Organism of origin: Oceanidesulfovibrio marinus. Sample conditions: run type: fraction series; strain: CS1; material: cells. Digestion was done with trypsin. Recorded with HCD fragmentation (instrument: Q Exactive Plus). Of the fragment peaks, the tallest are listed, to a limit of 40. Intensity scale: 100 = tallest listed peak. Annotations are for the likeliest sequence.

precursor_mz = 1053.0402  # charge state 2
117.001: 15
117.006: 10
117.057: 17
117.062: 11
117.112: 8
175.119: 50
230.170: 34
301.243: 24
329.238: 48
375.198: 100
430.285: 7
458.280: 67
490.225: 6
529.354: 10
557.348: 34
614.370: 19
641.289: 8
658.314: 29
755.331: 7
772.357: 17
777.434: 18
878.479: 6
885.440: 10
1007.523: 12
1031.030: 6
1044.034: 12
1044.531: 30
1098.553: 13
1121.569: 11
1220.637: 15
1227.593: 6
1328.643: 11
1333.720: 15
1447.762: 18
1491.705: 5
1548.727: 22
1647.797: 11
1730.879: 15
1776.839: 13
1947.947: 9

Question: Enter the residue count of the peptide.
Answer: Residue count: 17.

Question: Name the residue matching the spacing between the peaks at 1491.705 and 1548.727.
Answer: Between the peaks lies a gap of 57.022, matching glycine (G), for which the residue mass is 57.021.

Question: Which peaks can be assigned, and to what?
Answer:
y1: 175.12
intact tag: 230.17
a1: 301.24
b1: 329.24
y3: 375.20
a2: 430.29
b2: 458.28
y4: 490.23
a3: 529.35
b3: 557.35
b4: 614.37
y6-NH3: 641.29
y6: 658.31
y7-NH3: 755.33
y7: 772.36
b5: 777.43
b6: 878.48
y8: 885.44
b7: 1007.52
precursor-H2O++: 1044.03
precursor-NH3++: 1044.53
y10: 1098.55
b8: 1121.57
b9: 1220.64
y11: 1227.59
y12: 1328.64
b10: 1333.72
b11: 1447.76
y13: 1491.71
y14: 1548.73
y15: 1647.80
b14: 1730.88
y16: 1776.84

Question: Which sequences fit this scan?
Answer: [TMT6plex]-VEVGYTENVINPADAER
How sure: 0.99